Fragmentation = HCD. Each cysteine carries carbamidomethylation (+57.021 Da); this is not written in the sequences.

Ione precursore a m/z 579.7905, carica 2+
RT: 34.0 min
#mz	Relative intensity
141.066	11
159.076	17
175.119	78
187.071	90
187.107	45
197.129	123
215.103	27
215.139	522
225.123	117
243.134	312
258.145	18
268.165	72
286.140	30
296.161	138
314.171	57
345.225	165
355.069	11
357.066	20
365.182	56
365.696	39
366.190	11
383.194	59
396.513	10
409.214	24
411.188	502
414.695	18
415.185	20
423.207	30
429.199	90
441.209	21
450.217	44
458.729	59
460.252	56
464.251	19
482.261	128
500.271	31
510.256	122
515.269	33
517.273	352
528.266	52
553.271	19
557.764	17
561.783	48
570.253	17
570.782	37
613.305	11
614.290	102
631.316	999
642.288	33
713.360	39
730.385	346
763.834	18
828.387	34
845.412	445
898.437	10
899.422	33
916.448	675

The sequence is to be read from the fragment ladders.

The precursor is at m/z 579.7905, its charge is 2+, and its neutral mass is 1157.566 Da.

y fragments, read from the C-terminus, starting with one water and one proton (19.018):
y1 175.119: +156.101 = R
y3 345.225: +170.106 = a gap that could be A + V, or G + L/I
y4 460.252: +115.027 = D
y5 517.273: +57.021 = G
y6 631.316: +114.043 = N
y7 730.385: +99.069 = V
y8 845.412: +115.027 = D
y9 916.448: +71.036 = A
Going from the last y ion to the whole peptide (MH+): 242.13 = a gap that could be E + L/I, or K + N

b ions read from the N-terminal end; the starting point is a proton (1.007):
b2 243.134: +242.127 = a gap that could be E + L/I, or K + N
b3 314.171: +71.037 = A
b4 429.199: +115.028 = D
b5 528.266: +99.067 = V

Partial sequence: [242.127]ADVNGD[170.106]R.

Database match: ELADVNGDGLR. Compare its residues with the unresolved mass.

Gap 242.127 -> EL (242.127)
Gap 170.106 -> GL (170.106)
Whole peptide: calculated 1157.568 Da, measured 1157.566.

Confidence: almost certain, 99%
Ion assignments:
mz,ion
631.316,y6
916.448,y9
215.139,a2
411.188,b4-18
845.412,y8
517.273,y5
730.385,y7
243.134,b2
345.225,y3
296.161,b3-18
510.256,b5-18
225.123,b2-18
614.290,y6-17
429.199,b4
187.071,internal AD
175.119,y1
458.729,y9^2
314.171,b3
460.252,y4
528.266,b5
187.107,internal DV-28
450.217,y9-17^2
713.360,y7-17
365.696,y7^2
570.782,prec-18^2
828.387,y8-17
899.422,y9-17
515.269,y10^2
500.271,a5
423.207,y8^2
286.140,internal ADV
215.103,internal DV
414.695,y8-17^2
159.076,internal AD-28
613.305,y6-18
898.437,y9-18